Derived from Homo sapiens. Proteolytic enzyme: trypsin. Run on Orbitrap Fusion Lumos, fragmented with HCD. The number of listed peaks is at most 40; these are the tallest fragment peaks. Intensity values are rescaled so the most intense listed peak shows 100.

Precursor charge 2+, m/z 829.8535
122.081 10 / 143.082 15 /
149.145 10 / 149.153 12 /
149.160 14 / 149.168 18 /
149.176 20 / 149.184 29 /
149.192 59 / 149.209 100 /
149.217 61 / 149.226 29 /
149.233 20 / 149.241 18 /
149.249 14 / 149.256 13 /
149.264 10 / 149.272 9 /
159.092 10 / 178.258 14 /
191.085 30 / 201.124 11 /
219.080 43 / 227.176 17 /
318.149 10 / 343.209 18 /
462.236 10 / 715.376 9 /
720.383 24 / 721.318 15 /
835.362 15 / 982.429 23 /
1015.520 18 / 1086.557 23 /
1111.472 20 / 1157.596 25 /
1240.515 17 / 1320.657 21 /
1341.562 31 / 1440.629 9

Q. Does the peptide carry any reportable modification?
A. No modification to report.

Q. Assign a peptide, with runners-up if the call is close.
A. SMVTEEFNGSDWEK [99%]

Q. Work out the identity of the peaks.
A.
- b2+, 219.08
- y11+, 1341.56
- a2+, 191.09
- y8+, 982.43
- y9+, 1111.47
- y10+, 1240.52
- y7+, 835.36
- y6+, 721.32
- imm(W), 159.09
- b3+, 318.15
- y3+, 462.24
- y12+, 1440.63

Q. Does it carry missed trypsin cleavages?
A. None were missed.

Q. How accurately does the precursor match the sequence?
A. The calculated m/z equals 829.8538; accordingly, the error equals -0.3 ppm.